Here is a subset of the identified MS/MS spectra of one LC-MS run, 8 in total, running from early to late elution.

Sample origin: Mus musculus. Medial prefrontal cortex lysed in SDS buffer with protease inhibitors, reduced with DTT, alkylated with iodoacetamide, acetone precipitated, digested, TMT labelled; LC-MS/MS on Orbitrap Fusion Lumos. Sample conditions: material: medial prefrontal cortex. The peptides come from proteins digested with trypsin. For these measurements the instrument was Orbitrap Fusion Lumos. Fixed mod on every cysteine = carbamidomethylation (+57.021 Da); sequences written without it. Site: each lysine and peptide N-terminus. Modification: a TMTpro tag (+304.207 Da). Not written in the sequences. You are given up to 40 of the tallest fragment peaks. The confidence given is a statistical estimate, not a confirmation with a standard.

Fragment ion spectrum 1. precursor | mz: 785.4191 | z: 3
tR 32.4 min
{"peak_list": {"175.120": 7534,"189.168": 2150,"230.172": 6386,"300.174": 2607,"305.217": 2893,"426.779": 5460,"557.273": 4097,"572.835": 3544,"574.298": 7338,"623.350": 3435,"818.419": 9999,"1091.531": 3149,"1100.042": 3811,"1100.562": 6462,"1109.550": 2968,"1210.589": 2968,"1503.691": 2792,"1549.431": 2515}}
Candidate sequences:
* KDYETYQPFPNSTR 0.90
Modifications: only the fixed ones | Calculated monoisotopic mass: 2353.2200 Da | Bonds covered: 6 of 13 | Taxon: Mus musculus | Order not shown by the fragments: K1-D2, Y3-E4, Y6-Q7, P8-F9, P10-T13
Ions assigned: y1 175.12; y5 574.30; y7 818.42; y9 1109.55; y10 1210.59; b2++ 426.78; b4++ 572.84; b5++ 623.35; y5-NH3 557.27; y9-H2O 1091.53; intact tag 305.22

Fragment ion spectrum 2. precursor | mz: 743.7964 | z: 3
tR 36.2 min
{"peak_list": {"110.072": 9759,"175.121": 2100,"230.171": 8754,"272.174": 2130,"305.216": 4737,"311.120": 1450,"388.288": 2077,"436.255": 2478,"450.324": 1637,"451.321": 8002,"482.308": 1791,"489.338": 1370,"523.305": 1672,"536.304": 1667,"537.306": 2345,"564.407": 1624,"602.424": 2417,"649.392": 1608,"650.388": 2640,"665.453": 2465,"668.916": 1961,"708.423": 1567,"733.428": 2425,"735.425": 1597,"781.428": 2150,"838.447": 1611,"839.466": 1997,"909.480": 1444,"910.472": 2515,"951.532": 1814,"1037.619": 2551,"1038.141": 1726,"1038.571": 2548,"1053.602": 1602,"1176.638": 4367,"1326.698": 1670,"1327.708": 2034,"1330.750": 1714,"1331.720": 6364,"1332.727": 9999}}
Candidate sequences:
* GKLLSNDEVTIK 0.90
Modifications: only the fixed ones | Calculated monoisotopic mass: 2228.3562 Da | Bonds covered: 5 of 11 | Taxon: Mus musculus | Order not shown by the fragments: G1-D7
Ions assigned: y1 451.32; y2 564.41; y3 665.45; b7++ 668.92; b8++ 733.43; intact tag 305.22

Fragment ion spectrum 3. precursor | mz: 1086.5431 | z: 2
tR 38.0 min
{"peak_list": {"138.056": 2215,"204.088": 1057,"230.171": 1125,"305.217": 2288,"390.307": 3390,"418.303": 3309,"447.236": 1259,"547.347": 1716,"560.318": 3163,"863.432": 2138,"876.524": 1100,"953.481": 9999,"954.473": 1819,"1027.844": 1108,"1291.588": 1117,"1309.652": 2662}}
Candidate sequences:
* IEGSGDQIDTYELSGGAR 0.90
Modifications: only the fixed ones | Calculated monoisotopic mass: 2171.0667 Da | Bonds covered: 6 of 17 | Taxon: Mus musculus | Order not shown by the fragments: G3-D6, Q7-D9, T10-E12, S14-R18
Ions assigned: y5 447.24; y6 560.32; y9 953.48; y12 1309.65; b1 418.30; b2 547.35; a1 390.31; intact tag 305.22

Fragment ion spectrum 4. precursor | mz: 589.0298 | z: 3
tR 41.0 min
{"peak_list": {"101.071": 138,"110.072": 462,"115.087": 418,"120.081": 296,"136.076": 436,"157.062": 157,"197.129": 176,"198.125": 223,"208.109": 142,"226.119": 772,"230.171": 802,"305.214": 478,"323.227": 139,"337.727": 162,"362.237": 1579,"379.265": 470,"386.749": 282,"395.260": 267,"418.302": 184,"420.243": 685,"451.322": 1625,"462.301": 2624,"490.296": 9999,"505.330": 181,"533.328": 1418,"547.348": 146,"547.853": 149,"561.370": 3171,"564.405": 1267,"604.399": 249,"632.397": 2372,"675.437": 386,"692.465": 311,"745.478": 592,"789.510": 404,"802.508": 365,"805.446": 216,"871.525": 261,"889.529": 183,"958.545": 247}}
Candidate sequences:
* DLVLGSSPQLK 0.99
Modifications: only the fixed ones | Calculated monoisotopic mass: 1764.0642 Da | Bonds covered: 10 of 10 | Taxon: Mus musculus | Order not shown by the fragments: none
Ions assigned: y1 451.32; y2 564.41; y3 692.47; y4 789.51; y4++ 395.26; b1 420.24; b2 533.33; b3 632.40; b4 745.48; b5 802.51; b6 889.53; y3-NH3 675.44; y4-NH3++ 386.75; b6-H2O 871.53; a2 505.33; a3 604.40; immonium Q 101.07; intact tag 305.21

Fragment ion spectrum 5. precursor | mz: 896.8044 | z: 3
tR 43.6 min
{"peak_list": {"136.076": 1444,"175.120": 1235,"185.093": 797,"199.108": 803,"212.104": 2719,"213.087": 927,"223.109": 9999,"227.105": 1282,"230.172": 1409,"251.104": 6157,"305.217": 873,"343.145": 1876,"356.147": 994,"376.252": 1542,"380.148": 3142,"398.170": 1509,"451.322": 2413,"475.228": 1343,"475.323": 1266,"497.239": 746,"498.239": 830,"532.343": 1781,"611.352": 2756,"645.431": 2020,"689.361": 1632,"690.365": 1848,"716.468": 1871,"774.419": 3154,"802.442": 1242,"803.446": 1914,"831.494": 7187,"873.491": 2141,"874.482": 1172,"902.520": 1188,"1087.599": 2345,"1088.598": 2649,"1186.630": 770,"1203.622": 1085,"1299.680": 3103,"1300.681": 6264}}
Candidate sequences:
* AVGIADPEESSPNMIVYCK 0.99
Modifications: only the fixed ones | Calculated monoisotopic mass: 2687.3796 Da | Bonds covered: 11 of 18 | Taxon: Mus musculus | Order not shown by the fragments: P7-E9, S10-I15
Ions assigned: y1 451.32; y2 611.35; y3 774.42; y4 873.49; b1 376.25; b2 475.32; b3 532.34; b4 645.43; b5 716.47; b6 831.49; b9 1186.63; int(PNM) 343.15; int(PEE) 356.15; immonium Y 136.08; intact tag 305.22

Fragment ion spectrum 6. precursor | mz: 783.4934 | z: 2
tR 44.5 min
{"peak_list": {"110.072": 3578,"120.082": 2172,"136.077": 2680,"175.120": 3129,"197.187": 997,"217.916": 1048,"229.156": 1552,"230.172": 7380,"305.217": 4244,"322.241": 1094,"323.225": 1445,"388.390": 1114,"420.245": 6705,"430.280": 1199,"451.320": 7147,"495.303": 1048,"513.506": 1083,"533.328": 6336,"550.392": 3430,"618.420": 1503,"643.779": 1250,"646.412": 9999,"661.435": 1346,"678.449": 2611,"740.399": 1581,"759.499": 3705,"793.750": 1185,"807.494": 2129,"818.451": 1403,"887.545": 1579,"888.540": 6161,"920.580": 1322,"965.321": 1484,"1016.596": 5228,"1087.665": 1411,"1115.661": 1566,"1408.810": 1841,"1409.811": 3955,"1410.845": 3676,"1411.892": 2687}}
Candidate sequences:
* DLLLEQVK 0.99
Modifications: only the fixed ones | Calculated monoisotopic mass: 1564.9685 Da | Bonds covered: 7 of 7 | Taxon: Mus musculus | Order not shown by the fragments: none
Ions assigned: y1 451.32; y2 550.39; y3 678.45; y4 807.49; y5 920.58; b1 420.25; b2 533.33; b3 646.41; b4 759.50; b5 888.54; b6 1016.60; b7 1115.66; a3 618.42; intact tag 305.22

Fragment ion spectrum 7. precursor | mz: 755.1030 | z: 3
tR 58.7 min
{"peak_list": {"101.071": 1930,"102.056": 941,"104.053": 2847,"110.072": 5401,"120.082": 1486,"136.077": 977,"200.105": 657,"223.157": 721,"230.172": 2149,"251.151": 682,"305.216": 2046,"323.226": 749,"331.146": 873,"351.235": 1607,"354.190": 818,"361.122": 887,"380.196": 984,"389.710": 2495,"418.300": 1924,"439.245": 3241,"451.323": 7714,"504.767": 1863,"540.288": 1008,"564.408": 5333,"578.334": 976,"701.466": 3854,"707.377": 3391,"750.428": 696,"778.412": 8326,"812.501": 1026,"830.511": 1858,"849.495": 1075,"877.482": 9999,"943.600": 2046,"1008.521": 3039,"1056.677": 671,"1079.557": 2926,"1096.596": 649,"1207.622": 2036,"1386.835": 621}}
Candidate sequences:
* LCEAVMAQILEHLK 0.99
Modifications: only the fixed ones | Calculated monoisotopic mass: 2262.2725 Da | Bonds covered: 13 of 13 | Taxon: Mus musculus | Order not shown by the fragments: none
Ions assigned: y1 451.32; y2 564.41; y3 701.47; y3++ 351.24; y4 830.51; y5 943.60; y6 1056.68; y9 1386.84; b1 418.30; b2 578.33; b3 707.38; b4 778.41; b5 877.48; b6 1008.52; b7 1079.56; b8 1207.62; y4-H2O 812.50; int(AQ) 200.11; int(HL-CO) 223.16; int(HL) 251.15; int(MAQ) 331.15; int(CEA) 361.12; int(LEH) 380.20; immonium Q 101.07; immonium E 102.06; immonium M 104.05; immonium H 110.07; intact tag 305.22

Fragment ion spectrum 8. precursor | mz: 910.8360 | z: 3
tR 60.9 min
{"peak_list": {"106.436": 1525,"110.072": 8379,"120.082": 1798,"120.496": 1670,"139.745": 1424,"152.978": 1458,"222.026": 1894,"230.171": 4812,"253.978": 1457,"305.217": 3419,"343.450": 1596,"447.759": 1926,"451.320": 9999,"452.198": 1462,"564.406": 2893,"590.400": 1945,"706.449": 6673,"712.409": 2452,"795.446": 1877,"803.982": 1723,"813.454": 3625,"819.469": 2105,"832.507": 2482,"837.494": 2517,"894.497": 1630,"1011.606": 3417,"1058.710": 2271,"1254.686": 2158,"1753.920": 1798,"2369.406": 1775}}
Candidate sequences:
* YMLTVVQDILHFEMPASK 0.90
Modifications: only the fixed ones | Calculated monoisotopic mass: 2729.4782 Da | Bonds covered: 7 of 17 | Taxon: Mus musculus | Order not shown by the fragments: Y1-L3, Q7-D8, I9-E13, P15-S17
Ions assigned: y1 451.32; y4 706.45; y5 837.49; b3 712.41; b4 813.45; b6 1011.61; b8 1254.69; y5-H2O 819.47; b4-H2O 795.45; b5-H2O 894.50; immonium H 110.07; immonium F 120.08; intact tag 305.22